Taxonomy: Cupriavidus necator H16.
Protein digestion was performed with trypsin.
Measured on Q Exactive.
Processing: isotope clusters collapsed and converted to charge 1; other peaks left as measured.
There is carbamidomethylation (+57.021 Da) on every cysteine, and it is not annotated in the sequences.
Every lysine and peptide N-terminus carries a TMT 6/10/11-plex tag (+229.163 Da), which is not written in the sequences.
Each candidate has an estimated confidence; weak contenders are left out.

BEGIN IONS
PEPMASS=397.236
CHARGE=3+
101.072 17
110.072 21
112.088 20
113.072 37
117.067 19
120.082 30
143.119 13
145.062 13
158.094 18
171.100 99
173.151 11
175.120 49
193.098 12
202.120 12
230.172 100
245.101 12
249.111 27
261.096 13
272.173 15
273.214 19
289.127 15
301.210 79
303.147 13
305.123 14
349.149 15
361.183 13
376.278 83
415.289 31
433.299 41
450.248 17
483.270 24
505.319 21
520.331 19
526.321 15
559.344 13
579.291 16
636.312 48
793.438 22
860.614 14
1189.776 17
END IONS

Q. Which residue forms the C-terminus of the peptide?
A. Lysine, K.

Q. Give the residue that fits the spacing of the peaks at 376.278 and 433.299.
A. Measured gap 57.021 versus residue mass 57.021: a match to glycine (G).

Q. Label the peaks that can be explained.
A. y1 = 376.278, y2 = 433.299, y3 = 520.331, b1 = 301.210, b3 = 526.321, y2-H2O = 415.289, y4-H2O = 559.344, a1 = 273.214, immonium Q = 101.072, cleaved tag = 230.172

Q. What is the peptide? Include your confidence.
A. APQSGSGK
Match confidence: 98%

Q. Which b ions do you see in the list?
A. b1 and b3.